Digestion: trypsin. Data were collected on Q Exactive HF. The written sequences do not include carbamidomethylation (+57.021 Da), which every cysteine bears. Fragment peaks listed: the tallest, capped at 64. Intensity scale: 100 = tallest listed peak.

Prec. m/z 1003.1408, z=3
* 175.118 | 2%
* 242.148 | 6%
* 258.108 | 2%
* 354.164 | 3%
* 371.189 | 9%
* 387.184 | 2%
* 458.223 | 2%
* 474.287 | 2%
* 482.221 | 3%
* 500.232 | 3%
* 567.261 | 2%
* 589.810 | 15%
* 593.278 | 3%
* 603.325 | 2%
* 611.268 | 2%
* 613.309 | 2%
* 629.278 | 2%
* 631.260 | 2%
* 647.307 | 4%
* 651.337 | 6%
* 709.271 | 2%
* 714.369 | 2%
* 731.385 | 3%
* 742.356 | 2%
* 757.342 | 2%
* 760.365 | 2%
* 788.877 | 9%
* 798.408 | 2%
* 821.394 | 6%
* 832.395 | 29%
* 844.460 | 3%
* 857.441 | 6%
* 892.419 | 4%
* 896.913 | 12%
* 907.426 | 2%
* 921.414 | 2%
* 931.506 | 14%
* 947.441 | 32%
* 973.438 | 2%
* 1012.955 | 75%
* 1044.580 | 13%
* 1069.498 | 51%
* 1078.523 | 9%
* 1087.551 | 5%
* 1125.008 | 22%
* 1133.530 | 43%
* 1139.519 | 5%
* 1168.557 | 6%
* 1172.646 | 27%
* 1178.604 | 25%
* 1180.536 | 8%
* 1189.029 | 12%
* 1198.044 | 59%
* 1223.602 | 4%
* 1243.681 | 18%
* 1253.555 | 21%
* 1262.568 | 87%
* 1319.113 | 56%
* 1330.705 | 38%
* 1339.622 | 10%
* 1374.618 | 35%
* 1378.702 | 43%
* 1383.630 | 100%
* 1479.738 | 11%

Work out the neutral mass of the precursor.
Multiplying (m/z − 1.00728) by 3 gives a neutral mass of 3006.401 Da.

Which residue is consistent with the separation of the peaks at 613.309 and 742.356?
The gap equals 129.047 and corresponds to glutamate (E), which has a residue mass of 129.043.

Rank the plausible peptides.
LQELEEQIMTESGPEDERLEALYER [99%]

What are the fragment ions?
175.118 -> y1, 242.148 -> b2, 258.108 -> QE internal, 354.164 -> b3-NH3, 371.189 -> b3, 500.232 -> QELE internal, 589.810 -> y9++, 613.309 -> b5, 651.337 -> y5, 742.356 -> b6, 760.365 -> y12++, 788.877 -> y13++, 832.395 -> y14++, 896.913 -> y15++, 947.441 -> y16++, 1012.955 -> y17++, 1069.498 -> y18++, 1125.008 -> y19-NH3++, 1133.530 -> y19++, 1178.604 -> y9, 1189.029 -> y20-H2O++, 1198.044 -> y20++, 1253.555 -> y21-H2O++, 1262.568 -> y21++, 1319.113 -> y22++, 1374.618 -> y23-H2O++, 1383.630 -> y23++